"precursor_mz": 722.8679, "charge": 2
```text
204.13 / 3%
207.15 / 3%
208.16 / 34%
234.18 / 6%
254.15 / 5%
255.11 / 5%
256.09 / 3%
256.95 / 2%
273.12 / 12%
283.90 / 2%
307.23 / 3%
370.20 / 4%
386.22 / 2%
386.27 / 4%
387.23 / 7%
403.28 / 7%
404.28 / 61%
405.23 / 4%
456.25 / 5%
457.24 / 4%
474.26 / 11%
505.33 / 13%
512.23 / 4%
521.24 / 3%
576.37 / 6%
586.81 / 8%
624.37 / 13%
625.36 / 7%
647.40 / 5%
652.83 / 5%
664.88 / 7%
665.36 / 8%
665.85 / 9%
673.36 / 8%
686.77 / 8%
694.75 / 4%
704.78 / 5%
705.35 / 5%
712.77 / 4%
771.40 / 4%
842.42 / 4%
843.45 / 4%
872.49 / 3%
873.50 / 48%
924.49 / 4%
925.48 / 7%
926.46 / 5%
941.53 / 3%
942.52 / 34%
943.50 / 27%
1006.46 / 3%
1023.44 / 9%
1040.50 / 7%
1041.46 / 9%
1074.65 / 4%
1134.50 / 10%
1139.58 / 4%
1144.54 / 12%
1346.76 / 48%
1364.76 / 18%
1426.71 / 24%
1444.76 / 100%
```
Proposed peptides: {"NGTK[Label:2H(4)]S[Phospho]PEAATPVGK[Label:2H(4)]": "very high, 99%"}
Modified residues: a SILAC label on K4, phosphorylation on S5 and a SILAC label on K14 | Formula: C57H90[2H]8N17O24P | Calculated mass: 1443.7210 Da | Matched intensity: 45% | Bonds covered: 10 of 13 | Protein: Protein TASOR 2 (TASOR2, Q5VWN6) | Location: 681-694 | Neutral mass: 1443.721 Da
Fragment matches: y2 = 208.16; y3 = 307.23; y4 = 404.28; y5 = 505.33; y6 = 576.37; y7 = 647.40; y9 = 873.50; y10 = 1040.50; y11^2+ = 586.81; y13^2+ = 665.85; b3 = 273.12; b10 = 1041.46; b10^2+ = 521.24; y4-H2O = 386.27; y10-H3PO4 = 942.52; y11-H3PO4 = 1074.65; b3-H2O = 255.11; b3-NH3 = 256.09; b4-H2O = 387.23; b5-H3PO4 = 474.26; b9-H3PO4 = 842.42; b10-H2O = 1023.44; b10-H2O^2+ = 512.23; int. TK[Label:2H(4)] = 234.18; int. PVG = 254.15

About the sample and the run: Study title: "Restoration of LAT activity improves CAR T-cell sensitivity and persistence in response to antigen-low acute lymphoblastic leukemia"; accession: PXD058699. Sample from Homo sapiens. Digestion was done with trypsin. Mass spectrometer: Q Exactive HF-X. Processing: isotope clusters collapsed and converted to charge 1; other peaks left as measured.